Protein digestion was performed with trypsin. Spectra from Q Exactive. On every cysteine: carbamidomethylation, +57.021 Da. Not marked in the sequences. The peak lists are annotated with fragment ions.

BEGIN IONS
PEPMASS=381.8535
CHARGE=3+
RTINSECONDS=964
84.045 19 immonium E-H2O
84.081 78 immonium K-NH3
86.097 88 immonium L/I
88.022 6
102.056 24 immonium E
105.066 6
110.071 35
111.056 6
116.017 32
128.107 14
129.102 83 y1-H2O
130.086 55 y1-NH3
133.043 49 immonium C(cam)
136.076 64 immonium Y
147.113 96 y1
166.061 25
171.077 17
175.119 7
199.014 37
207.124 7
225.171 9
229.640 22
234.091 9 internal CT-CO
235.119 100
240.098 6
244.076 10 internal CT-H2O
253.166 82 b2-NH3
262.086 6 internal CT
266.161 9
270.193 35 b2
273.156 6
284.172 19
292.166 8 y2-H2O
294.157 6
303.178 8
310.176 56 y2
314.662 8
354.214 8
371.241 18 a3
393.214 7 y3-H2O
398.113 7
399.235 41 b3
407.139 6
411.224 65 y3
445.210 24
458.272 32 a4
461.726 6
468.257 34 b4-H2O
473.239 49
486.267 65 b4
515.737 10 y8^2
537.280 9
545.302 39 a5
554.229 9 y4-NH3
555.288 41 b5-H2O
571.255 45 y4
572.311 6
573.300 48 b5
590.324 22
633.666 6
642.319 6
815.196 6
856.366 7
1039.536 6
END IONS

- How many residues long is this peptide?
  Residues: 9.

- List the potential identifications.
  LRESSCTYK
Confidence: very strong, 99%
Close rivals: -